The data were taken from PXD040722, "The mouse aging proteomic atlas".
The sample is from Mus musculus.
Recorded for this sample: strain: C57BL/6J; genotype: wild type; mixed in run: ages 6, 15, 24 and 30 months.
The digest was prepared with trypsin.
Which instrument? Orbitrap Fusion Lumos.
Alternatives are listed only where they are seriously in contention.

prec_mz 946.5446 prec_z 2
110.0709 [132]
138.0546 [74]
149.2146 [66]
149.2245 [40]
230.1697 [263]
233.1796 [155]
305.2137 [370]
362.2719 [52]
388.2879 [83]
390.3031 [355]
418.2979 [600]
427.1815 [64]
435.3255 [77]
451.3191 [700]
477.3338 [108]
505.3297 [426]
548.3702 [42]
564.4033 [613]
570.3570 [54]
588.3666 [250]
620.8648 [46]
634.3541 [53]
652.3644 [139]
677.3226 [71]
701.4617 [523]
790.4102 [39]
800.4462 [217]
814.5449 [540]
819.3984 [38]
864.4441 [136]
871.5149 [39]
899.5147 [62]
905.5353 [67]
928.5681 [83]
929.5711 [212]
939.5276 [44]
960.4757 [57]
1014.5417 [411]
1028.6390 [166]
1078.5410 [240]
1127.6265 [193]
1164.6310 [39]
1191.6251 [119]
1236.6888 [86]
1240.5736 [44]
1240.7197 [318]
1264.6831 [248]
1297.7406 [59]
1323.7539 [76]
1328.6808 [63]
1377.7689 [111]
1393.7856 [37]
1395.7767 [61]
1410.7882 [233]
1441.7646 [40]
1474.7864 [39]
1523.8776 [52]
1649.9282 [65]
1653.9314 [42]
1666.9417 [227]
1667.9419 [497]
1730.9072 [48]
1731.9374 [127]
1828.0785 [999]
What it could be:
#1 [TMTpro]-ISM[Oxidation]PDVDLHIK[TMTpro] (50%)
#2 [TMTpro]-ISM[Oxidation]PDVDLHLK[TMTpro] (50%)
Measured neutral mass: 1891.075 Da
Annotation for the first candidate:
451.32 y1
564.40 y2
418.30 b1
814.54 y4
701.46 y3
505.33 b2
1014.54 b7-CH4SO
305.21 intact tag
390.30 a1
1240.72 y8
588.37 b3-CH4SO
1264.68 b9-CH4SO
1078.54 b7
1410.79 y10-CH4SO
800.45 b5-CH4SO
929.57 y5
1127.63 b8-CH4SO
1028.64 y6
652.36 b3
864.44 b5
110.07 immonium H
1191.63 b8
1377.77 b10-CH4SO
477.33 a2
1323.75 y9-CH4SO
677.32 internal-PDVDLH
427.18 internal-PDVD
1328.68 b9
899.51 b6-CH4SO
634.35 b3-H2O
620.86 y8(2+)
1441.76 b10
1474.79 y10